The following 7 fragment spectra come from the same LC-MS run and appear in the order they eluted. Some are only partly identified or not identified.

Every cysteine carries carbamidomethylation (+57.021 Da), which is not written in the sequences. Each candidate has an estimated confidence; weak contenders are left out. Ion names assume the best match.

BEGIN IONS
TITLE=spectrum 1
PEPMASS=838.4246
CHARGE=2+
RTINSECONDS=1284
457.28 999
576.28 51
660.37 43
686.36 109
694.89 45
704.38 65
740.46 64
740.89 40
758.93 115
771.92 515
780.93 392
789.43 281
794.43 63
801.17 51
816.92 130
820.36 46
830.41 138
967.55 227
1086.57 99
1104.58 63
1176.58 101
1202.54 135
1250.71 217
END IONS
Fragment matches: none
Call: not identified

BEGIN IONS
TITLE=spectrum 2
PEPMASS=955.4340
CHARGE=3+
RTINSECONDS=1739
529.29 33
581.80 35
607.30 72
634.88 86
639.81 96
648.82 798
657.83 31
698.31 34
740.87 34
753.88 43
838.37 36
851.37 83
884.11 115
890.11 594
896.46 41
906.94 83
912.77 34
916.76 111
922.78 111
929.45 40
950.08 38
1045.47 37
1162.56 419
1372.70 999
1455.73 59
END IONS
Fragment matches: y11++ at 581.80, b11-H3PO4++ at 607.30, y8 at 851.37, prec-H3PO4+++ at 922.78, y11 at 1162.56, y13 at 1372.70, y14-H3PO4 at 1455.73
Call: LREQGTESRSS(+79.97)T(+79.97)PLPTISSSAENTR
Conf.: 15%
Close rivals: LREQGTESRS(+79.97)ST(+79.97)PLPTISSSAENTR 15%; LREQGTES(+79.97)RSST(+79.97)PLPTISSSAENTR 15%; LREQGT(+79.97)ESRSST(+79.97)PLPTISSSAENTR 10%; none of these 45%
Too few site-determining ions to place the modification firmly.

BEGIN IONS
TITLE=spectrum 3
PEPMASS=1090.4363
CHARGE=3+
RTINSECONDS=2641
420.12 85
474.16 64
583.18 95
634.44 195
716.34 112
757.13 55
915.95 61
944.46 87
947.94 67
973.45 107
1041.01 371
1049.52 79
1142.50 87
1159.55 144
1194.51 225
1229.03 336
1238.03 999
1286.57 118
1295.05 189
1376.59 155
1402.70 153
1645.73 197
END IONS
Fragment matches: none
Call: unidentified

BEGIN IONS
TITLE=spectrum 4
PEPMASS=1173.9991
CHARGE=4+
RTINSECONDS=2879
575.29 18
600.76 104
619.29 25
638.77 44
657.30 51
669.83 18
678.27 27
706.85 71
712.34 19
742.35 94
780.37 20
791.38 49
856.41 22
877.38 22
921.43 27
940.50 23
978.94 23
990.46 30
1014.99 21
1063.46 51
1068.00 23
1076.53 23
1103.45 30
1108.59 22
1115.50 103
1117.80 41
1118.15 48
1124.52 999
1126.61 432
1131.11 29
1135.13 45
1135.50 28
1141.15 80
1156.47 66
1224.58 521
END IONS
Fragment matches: none
Call: none found

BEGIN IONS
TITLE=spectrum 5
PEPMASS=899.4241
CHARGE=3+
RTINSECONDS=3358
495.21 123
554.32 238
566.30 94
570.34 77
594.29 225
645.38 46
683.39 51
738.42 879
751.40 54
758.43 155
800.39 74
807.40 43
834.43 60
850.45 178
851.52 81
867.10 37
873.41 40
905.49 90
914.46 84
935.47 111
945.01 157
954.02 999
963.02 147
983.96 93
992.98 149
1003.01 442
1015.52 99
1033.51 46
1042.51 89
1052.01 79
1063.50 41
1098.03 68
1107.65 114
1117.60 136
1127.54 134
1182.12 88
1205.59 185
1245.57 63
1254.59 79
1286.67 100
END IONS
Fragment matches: b4 at 495.21, y9++ at 554.32, b5 at 594.29, y11-H3PO4++ at 645.38, y13-H3PO4++ at 758.43, y13++ at 807.40, y18-H3PO4++ at 1003.01, y18++ at 1052.01, y9 at 1107.65
Call: HEDLVPPAGS(+79.97)PELS(+79.97)PPQPLFRPR
Conf.: 60%
Close rivals: none of these 40%

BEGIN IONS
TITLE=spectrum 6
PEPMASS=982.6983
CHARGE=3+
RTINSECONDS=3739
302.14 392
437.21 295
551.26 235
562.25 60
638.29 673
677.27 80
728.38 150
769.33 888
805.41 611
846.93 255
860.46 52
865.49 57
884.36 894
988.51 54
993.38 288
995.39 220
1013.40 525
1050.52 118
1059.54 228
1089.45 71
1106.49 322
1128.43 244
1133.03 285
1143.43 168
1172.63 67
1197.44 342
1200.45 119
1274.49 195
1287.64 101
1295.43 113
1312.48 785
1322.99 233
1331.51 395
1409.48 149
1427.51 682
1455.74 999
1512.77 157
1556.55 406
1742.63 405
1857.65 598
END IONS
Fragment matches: none
Call: not identified

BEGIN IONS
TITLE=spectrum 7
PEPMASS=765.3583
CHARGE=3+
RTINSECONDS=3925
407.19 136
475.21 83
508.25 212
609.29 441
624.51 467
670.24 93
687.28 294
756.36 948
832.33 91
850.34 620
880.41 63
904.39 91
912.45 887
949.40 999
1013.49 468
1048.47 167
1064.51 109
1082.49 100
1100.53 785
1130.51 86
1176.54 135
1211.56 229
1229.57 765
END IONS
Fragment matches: none
Call: no reliable match

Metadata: Biological source: Homo sapiens. This study builds and validates an enrichment method, Response Marker Enrichment Analysis, for inferring the effects of drugs on cancer cells from proteomics data. In this phosphoproteomics set, three acute myeloid leukaemia cell lines (P31/FUJ, MV4-11, HL-60) were treated with cytarabine for 2, 6 or 24 hours or left as controls, in triplicate, to build compound activity marker signatures. Experimental condition: strain: HL-60; material: acute myeloid leukaemia cell line cells; health: acute myeloid leukaemia; extract: phosphopeptide enrichment (TiO2). The protease here was trypsin. The spectra were recorded on Q Exactive.